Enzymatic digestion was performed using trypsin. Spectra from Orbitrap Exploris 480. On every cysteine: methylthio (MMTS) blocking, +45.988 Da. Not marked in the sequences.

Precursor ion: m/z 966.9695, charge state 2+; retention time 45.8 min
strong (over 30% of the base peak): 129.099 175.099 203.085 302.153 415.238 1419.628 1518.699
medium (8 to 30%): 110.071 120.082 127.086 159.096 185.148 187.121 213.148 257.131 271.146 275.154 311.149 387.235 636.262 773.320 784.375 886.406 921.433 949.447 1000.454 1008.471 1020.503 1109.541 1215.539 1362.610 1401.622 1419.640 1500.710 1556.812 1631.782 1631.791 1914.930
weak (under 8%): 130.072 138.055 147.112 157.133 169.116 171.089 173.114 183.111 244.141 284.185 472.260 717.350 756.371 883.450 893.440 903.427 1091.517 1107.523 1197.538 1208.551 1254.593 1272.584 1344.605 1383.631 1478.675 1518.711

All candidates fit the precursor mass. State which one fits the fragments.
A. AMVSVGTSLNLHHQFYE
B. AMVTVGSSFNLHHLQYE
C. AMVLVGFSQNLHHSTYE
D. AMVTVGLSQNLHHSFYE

Selected: C, AMVLVGFSQNLHHSTYE.

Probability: 0.99
Peaks accounted for:
y5	636.262
y6 +H	773.320
y7 +L	886.406
y8 +N	1000.454
y10 +SQ	1215.539
y11 +F	1362.610
y12 +G	1419.628
y13 +V	1518.699
y14 +L	1631.782
b2 +AM	203.085
b3 +V	302.153
b4 +L	415.238
b16^2	893.440
y10-18	1197.538
y11-18	1344.605
y12-18	1401.622
imm(H)	110.071
imm(F)	120.082